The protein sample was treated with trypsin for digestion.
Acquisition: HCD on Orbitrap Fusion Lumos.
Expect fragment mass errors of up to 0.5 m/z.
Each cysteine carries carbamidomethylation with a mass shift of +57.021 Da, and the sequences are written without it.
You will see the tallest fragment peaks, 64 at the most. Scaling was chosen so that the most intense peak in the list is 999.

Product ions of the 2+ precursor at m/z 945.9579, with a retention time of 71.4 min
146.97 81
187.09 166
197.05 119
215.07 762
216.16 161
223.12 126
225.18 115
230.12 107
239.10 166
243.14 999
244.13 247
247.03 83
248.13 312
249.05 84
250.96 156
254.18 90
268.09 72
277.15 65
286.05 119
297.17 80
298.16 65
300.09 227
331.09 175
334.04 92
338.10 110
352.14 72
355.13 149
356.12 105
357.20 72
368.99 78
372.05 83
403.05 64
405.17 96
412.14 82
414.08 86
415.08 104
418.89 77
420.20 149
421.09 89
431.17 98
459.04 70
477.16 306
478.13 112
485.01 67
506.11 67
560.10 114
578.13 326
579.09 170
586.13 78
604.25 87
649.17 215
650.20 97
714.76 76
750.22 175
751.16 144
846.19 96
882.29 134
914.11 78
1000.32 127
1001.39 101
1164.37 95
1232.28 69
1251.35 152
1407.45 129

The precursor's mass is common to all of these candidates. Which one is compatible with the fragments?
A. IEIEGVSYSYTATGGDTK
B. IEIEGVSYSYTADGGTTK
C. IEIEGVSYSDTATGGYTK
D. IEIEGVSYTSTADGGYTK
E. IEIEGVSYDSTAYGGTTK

Answer: A

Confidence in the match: 99%
Identified fragments: b2 = 243.14 | a2 = 215.07 | y6 = 578.13 | y2 = 248.13 | y5 = 477.16 | y7 = 649.17 | y8 = 750.22 | y4 = 420.20 | y10 = 1000.32 | b2-18 = 225.18 | y6-18 = 560.10 | y5 iso1 = 478.13 | b3-18 = 338.10 | y2-18 = 230.12 | y10 iso1 = 1001.39 | y7 iso1 = 650.20 | y1 = 146.97 | y5-18 = 459.04 | y12-18 = 1232.28 | b4 = 485.01 | y4-17 = 403.05